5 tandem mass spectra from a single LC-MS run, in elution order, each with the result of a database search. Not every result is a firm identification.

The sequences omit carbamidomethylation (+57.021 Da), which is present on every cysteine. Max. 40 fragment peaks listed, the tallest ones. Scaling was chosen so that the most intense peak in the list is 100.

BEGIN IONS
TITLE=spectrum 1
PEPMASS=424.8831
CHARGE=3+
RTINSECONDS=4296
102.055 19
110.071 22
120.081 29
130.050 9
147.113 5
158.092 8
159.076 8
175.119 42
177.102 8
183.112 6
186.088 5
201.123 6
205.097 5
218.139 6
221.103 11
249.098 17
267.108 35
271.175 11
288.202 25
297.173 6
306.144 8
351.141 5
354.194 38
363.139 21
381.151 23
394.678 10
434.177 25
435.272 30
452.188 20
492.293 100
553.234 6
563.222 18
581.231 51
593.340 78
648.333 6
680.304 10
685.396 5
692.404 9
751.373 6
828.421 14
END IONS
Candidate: unknown
Neutral mass: 1271.627 Da

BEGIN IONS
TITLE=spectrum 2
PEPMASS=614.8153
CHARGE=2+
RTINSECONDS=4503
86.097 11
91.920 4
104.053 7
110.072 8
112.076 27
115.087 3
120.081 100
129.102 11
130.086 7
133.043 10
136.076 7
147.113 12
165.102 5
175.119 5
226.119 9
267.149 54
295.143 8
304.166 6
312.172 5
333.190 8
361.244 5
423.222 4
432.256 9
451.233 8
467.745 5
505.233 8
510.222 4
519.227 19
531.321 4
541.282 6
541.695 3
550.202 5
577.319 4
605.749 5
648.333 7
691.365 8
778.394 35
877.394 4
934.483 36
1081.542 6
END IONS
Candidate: FFK[Formyl]SNSETIK
Probability correct: 90%
Calculated mass: 1227.6136 Da | Error: +2.0 ppm | Neutral mass: 1227.616 Da
Peak annotations: [(147.113, "y1"), (361.244, "y3"), (577.319, "y5"), (691.365, "y6"), (778.394, "y7"), (934.483, "y8"), (467.745, "y8++"), (1081.542, "y9"), (541.282, "y9++"), (295.143, "b2"), (451.233, "b3"), (129.102, "y1-H2O"), (130.086, "y1-NH3"), (267.149, "a2"), (304.166, "internal FK[Formyl]"), (86.097, "imm L/I"), (120.081, "imm F")]

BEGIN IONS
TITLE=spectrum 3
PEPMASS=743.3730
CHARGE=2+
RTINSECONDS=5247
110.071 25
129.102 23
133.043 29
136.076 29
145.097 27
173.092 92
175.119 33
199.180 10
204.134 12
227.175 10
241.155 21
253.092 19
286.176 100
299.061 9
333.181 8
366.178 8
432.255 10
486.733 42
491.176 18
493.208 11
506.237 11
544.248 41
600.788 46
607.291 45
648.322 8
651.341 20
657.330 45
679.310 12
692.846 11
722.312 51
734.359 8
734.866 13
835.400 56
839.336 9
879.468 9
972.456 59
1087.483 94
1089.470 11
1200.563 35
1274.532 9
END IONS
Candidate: TALVT[Formyl]HLDTMAER
Probability correct: 90%
Calculated mass: 1484.7293 Da | Error: +1.4 ppm | Neutral mass: 1484.731 Da
Peak annotations: [(175.119, "y1"), (506.237, "y4"), (607.291, "y5"), (722.312, "y6"), (835.400, "y7"), (972.456, "y8"), (486.733, "y8++"), (1200.563, "y10"), (600.788, "y10++"), (657.330, "y11++"), (692.846, "y12++"), (173.092, "b2"), (286.176, "b3"), (651.341, "b6"), (879.468, "b8"), (648.322, "y11-H2O++"), (145.097, "a2"), (734.359, "precursor-H2O++"), (734.866, "precursor-NH3++"), (366.178, "internal VT[Formyl]H"), (110.071, "imm H")]

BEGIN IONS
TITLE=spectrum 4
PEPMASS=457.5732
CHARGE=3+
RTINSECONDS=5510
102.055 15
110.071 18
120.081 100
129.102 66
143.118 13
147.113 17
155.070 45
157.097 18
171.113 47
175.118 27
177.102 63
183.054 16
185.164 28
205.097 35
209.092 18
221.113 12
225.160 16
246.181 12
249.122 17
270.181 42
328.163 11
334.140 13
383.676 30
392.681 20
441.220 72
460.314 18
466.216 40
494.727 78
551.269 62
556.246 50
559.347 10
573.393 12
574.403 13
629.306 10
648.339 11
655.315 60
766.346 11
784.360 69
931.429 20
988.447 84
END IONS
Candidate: unidentified
Neutral mass: 1369.698 Da

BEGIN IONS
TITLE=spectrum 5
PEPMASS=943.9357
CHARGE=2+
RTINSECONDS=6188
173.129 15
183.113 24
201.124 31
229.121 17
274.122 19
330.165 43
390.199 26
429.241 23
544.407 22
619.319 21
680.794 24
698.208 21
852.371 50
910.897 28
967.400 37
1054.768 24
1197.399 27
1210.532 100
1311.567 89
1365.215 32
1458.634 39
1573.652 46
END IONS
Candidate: unidentified
Neutral mass: 1885.857 Da

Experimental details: The peptides result from digestion with trypsin. The measurements used Q Exactive as the mass spectrometer and HCD for fragmentation.